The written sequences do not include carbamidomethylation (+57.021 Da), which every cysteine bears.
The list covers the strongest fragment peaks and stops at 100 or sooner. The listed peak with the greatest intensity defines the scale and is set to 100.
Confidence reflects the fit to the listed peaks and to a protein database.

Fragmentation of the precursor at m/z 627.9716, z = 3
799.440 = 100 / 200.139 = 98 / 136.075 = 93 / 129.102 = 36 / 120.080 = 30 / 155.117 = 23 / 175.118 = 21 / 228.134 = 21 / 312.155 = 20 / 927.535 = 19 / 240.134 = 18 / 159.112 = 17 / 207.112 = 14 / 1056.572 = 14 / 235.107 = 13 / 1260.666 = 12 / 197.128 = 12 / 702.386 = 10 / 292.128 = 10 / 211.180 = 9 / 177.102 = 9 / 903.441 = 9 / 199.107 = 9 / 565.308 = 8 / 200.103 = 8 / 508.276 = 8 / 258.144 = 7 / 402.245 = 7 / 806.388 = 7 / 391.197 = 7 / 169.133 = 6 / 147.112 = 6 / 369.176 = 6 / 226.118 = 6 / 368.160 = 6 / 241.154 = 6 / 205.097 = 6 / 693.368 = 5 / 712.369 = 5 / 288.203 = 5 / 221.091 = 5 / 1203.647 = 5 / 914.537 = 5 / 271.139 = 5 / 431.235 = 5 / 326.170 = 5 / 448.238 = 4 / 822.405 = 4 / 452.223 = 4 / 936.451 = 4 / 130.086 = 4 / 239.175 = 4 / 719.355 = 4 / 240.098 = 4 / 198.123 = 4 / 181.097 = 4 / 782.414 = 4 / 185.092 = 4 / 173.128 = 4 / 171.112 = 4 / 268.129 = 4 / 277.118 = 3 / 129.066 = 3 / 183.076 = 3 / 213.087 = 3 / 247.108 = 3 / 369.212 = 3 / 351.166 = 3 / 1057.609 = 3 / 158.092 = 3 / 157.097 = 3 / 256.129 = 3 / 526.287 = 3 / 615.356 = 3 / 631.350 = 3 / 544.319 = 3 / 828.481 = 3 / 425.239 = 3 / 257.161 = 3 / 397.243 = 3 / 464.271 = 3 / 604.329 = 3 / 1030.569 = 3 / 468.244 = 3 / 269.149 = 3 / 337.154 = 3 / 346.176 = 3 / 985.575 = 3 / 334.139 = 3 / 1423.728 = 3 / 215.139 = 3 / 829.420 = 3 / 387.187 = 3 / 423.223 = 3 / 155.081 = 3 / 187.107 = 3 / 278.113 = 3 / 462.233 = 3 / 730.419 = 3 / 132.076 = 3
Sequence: (+26.02)-VADLTEQYNEQYGAVR 70%
Fragment ions:
* 136.075 = imm. Y
* 175.118 = y1
* 228.134 = GAV internal
* 312.155 = b3
* 197.128 = b2
* 292.128 = YGA internal
* 565.308 = y5
* 508.276 = b5-H2O
* 402.245 = y4
* 391.197 = YGAV internal
* 169.133 = a2
* 693.368 = y6
* 822.405 = y7
* 936.451 = y8
* 158.092 = y1-NH3
* 526.287 = b5
* 425.239 = b4
* 257.161 = y2-NH3
* 397.243 = a4

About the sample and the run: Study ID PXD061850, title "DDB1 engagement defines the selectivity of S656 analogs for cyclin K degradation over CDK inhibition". The sample material stems from Homo sapiens. Sample conditions: strain: OCI-AML5; material: cells. The peptides result from digestion with trypsin. Acquisition details: instrument Q Exactive HF, fragmentation HCD.